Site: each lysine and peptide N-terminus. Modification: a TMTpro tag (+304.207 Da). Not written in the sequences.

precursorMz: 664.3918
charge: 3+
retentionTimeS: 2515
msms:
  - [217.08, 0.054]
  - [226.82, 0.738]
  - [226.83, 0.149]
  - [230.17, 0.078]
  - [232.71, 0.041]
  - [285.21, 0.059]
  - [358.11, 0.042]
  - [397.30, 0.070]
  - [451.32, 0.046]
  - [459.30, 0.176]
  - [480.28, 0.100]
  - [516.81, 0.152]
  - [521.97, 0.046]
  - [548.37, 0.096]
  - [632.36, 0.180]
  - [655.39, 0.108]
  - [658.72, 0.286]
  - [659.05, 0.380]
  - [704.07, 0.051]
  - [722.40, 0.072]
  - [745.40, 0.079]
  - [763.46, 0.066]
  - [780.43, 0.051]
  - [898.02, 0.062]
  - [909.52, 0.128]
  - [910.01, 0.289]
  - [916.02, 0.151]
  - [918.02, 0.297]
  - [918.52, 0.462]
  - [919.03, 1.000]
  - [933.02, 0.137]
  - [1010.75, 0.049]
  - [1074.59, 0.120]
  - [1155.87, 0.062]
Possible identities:
1. GVNRLDDVNRPK - probable, 90%
PTMs: only the fixed ones
Elemental formula: C73[13C]14H149N23[15N]4O25
Monoisotopic mass: 1990.1569 Da
Matched intensity: 24%
Precursor neutral mass: 1990.154 Da
Order not shown by the fragments: G1-D6, V8-R10
Annotation: 451.32 -> y(1), 459.30 -> y(5)^2, 480.28 -> b(6)^2, 516.81 -> y(6)^2, 548.37 -> y(2), 658.72 -> p-NH3^3, 659.05 -> p-NH3^3 iso1, 722.40 -> b(10)^2, 1074.59 -> b(7)

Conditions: Proteolysis was carried out with trypsin. Note that the instrument was Orbitrap Fusion Lumos.